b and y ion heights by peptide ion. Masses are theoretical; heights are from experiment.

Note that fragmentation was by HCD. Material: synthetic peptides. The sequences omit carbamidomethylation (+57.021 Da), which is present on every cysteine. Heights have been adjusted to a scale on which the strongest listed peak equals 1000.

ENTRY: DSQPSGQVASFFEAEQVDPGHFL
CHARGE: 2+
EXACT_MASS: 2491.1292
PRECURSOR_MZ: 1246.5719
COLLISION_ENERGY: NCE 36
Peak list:
203.066=24 [b(2)];
279.170=20 [y(2)];
331.125=44 [b(3)];
416.229=190 [y(3)];
473.251=54 [y(4)];
570.303=1000 [y(5)];
572.231=22 [b(6)];
685.330=167 [y(6)];
700.290=54 [b(7)];
784.399=40 [y(7)];
799.358=49 [b(8)];
870.395=24 [b(9)];
912.457=36 [y(8)];
1041.500=34 [y(9)];
1081.513=13 [y(20)++];
1112.537=48 [y(10)];
1241.580=39 [y(11)];
1388.648=31 [y(12)]
END

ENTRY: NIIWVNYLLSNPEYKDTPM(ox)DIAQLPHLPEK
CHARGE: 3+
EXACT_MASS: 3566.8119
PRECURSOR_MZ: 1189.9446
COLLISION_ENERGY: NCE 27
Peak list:
228.134=975 [b(2)];
341.218=1000 [b(3)];
373.208=435 [y(3)];
486.292=52 [y(4)];
527.298=575 [b(4)];
626.366=321 [b(5)];
720.404=635 [y(6)];
740.409=89 [b(6)];
752.895=390 [y(13)++];
803.419=99 [y(14)++];
833.488=144 [y(7)];
903.472=235 [b(7)];
924.980=57 [y(16)++];
961.547=136 [y(8)];
1006.512=69 [y(17)++];
1016.556=147 [b(8)];
1032.584=249 [y(9)];
1119.559=422 [y(19)++];
1129.641=114 [b(9)];
1145.668=116 [y(10)];
1176.581=203 [y(20)++];
1216.672=57 [b(10)];
1220.097=548 [y(21)++];
1268.625=84 [b(21)++];
1276.639=392 [y(22)++];
1333.181=257 [y(23)++];
1407.730=48 [y(12)];
1471.734=475 [y(25)++];
1473.241=146 [b(25)++];
1504.783=196 [y(13)];
1521.268=280 [y(26)++];
1605.830=164 [y(14)];
1614.308=399 [y(27)++];
1670.850=174 [y(28)++]
END

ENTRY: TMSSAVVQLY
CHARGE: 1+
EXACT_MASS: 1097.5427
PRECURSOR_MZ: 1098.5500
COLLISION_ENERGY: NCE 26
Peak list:
182.081=55 [y(1)];
233.095=29 [b(2)];
295.165=68 [y(2)];
320.127=40 [b(3)];
407.159=25 [b(4)];
423.224=163 [y(3)];
478.197=363 [b(5)];
522.292=170 [y(4)];
577.265=1000 [b(6)];
621.361=55 [y(5)];
676.333=590 [b(7)];
692.398=22 [y(6)];
779.430=15 [y(7)];
804.392=552 [b(8)];
866.462=28 [y(8)];
917.476=772 [b(9)]
END

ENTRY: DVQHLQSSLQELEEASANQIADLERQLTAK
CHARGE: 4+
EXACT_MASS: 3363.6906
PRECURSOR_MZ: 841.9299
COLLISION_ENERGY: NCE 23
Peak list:
147.113=35 [y(1)];
215.103=39 [b(2)];
218.150=21 [y(2)];
319.198=21 [y(3)];
361.185=11 [b(6)++];
404.701=18 [b(7)++];
448.217=23 [b(8)++];
480.220=27 [b(4)];
504.759=53 [b(9)++];
537.301=21 [y(9)++];
568.788=185 [b(10)++];
572.820=23 [y(10)++];
593.304=68 [b(5)];
629.362=36 [y(11)++];
633.310=578 [b(11)++];
689.852=213 [b(12)++];
693.391=44 [y(12)++];
700.703=38 [y(19)+++];
716.441=15 [y(6)];
721.363=192 [b(6)];
743.717=15 [y(20)+++];
750.412=238 [y(13)++];
754.373=156 [b(13)++];
785.931=322 [y(14)++];
808.395=66 [b(7)];
818.894=95 [b(14)++];
824.098=24 [y(22)+++];
829.447=841 [y(15)++];
854.413=60 [b(15)++];
864.966=719 [y(16)++];
882.119=11 [y(24)+++];
895.427=141 [b(8)];
897.929=21 [b(16)++];
929.487=807 [y(17)++];
958.568=38 [y(8)];
962.500=23 [y(26)+++];
994.008=1000 [y(18)++];
1008.511=182 [b(9)];
1050.550=375 [y(19)++];
1115.072=205 [y(20)++];
1136.569=110 [b(10)];
1144.632=14 [y(10)];
1179.101=71 [y(21)++];
1265.612=199 [b(11)];
1378.696=60 [b(12)];
1385.775=11 [y(12)];
1499.818=12 [y(13)]
END

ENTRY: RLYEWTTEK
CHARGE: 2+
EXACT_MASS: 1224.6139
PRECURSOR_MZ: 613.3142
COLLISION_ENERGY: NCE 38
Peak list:
147.113=570 [y(1)];
270.192=55 [b(2)];
276.155=149 [y(2)];
374.692=48 [b(5)++];
377.203=228 [y(3)];
433.256=151 [b(3)];
478.251=109 [y(4)];
562.298=1000 [b(4)];
664.330=41 [y(5)];
748.378=373 [b(5)];
849.425=221 [b(6)];
950.473=212 [b(7)];
1069.520=34 [y(8)];
1079.516=158 [b(8)]
END

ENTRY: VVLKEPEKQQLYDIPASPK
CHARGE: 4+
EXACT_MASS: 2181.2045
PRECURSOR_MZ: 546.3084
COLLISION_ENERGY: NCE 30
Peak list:
147.113=136 [y(1)];
199.144=243 [b(2)];
244.166=234 [y(2)];
250.147=535 [y(5)++];
312.228=35 [b(3)];
331.198=139 [y(3)];
402.235=90 [y(4)];
440.323=31 [b(4)];
499.287=1000 [y(5)];
569.366=82 [b(5)];
590.340=78 [b(10)++];
612.372=75 [y(6)];
624.335=41 [y(16)+++];
646.882=64 [b(11)++];
727.398=271 [y(7)];
728.414=86 [b(12)++];
785.927=526 [b(13)++];
807.430=53 [y(14)++];
890.462=52 [y(8)]
END

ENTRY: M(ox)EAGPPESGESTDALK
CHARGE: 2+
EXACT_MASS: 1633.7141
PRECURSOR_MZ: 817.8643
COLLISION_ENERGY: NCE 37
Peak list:
147.113=1000 [y(1)];
260.197=654 [y(2)];
277.085=586 [b(2)];
331.234=507 [y(3)];
348.122=407 [b(3)];
446.261=193 [y(4)];
502.197=204 [b(5)];
547.309=380 [y(5)];
634.341=722 [y(6)];
728.292=276 [b(7)];
820.405=543 [y(8)];
907.437=771 [y(9)];
1133.532=869 [y(11)]
END

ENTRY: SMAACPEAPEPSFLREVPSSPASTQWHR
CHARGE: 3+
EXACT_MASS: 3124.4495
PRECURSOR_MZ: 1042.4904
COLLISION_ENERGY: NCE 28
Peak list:
175.119=134 [y(1)];
219.080=124 [b(2)];
290.117=253 [b(3)];
361.154=156 [b(4)];
521.185=51 [b(5)];
627.305=37 [y(11)++];
982.485=34 [y(8)];
985.461=47 [b(18)++];
1041.529=245 [y(18)++];
1069.517=37 [y(9)];
1154.577=647 [y(20)++];
1190.096=190 [y(21)++];
1253.602=127 [y(11)];
1254.617=133 [y(22)++];
1303.143=1000 [y(23)++];
1352.671=53 [y(12)];
1383.159=160 [y(24)++];
1418.677=72 [y(25)++]
END

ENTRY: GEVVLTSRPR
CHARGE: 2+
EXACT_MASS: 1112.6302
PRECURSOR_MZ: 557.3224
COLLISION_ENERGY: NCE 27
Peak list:
175.119=192 [y(1)];
187.071=181 [b(2)];
272.172=286 [y(2)];
286.140=517 [b(3)];
365.222=105 [y(6)++];
385.208=251 [b(4)];
414.756=80 [y(7)++];
464.290=1000 [y(8)++];
498.292=233 [b(5)];
515.305=79 [y(4)];
599.340=344 [b(6)];
616.353=338 [y(5)];
729.437=306 [y(6)];
828.505=246 [y(7)];
842.473=301 [b(8)]
END

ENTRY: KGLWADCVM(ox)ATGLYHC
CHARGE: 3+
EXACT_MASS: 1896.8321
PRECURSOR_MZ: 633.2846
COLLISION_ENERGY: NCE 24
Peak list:
179.048=1000 [y(1)];
299.208=28 [b(3)];
316.107=102 [y(2)];
375.666=57 [y(6)++];
416.195=83 [b(7)++];
465.729=94 [b(8)++];
479.171=114 [y(3)];
484.702=145 [y(8)++];
485.287=38 [b(4)];
539.246=403 [b(9)++];
556.324=31 [b(5)];
574.765=99 [b(10)++];
592.255=71 [y(4)];
625.289=170 [b(11)++];
649.276=448 [y(5)];
671.351=50 [b(6)];
750.324=340 [y(6)];
821.361=427 [y(7)];
831.382=231 [b(7)];
930.450=307 [b(8)];
968.396=200 [y(8)];
1077.486=82 [b(9)];
1148.523=46 [b(10)]
END